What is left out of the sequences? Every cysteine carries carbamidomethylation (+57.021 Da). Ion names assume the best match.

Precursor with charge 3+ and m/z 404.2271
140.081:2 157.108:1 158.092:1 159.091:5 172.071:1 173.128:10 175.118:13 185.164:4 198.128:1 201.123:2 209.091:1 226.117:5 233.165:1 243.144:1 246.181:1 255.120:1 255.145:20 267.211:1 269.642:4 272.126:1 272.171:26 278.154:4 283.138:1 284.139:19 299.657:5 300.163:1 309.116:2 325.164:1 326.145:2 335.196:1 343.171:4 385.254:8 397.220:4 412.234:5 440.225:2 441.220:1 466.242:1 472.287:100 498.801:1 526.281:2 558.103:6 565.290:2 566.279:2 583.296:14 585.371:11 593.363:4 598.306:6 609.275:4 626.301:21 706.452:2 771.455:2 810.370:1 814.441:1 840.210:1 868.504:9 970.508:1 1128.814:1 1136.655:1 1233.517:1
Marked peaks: 157.108 = y1-H2O, 158.092 = y1-NH3, 159.091 = imm. W, 173.128 = internal IS-CO, 175.118 = y1, 201.123 = internal IS, 243.144 = internal NK, 255.145 = y2-NH3, 272.171 = y2, 284.139 = internal PW, 325.164 = b3-H2O, 326.145 = b3-NH3, 343.171 = b3, 385.254 = y3, 397.220 = internal PWI, 412.234 = internal KPW, 440.225 = b4, 472.287 = y4, 498.801 = y8++, 585.371 = y5, 598.306 = a5, 609.275 = b5-NH3, 626.301 = b5, 771.455 = y6, 868.504 = y7
Top hit: [Carbamyl]-GNKPWISLPR
Conf.: 0.99
Mods: carbamylation on the N-terminus | Chemical formula: C55H87N17O14 | Calculated mass: 1209.6618 Da | Matched intensity: 77% | Cleavages seen: 8 of 9

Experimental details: The sample material stems from Homo sapiens. Sample conditions: strain: NB4; material: cells; medium: RPMI-1640; method: label-free nanoLC-MS/MS, Q Exactive, Top10 HCD. Digestion of the proteins employed trypsin. Fragmentation mode: HCD.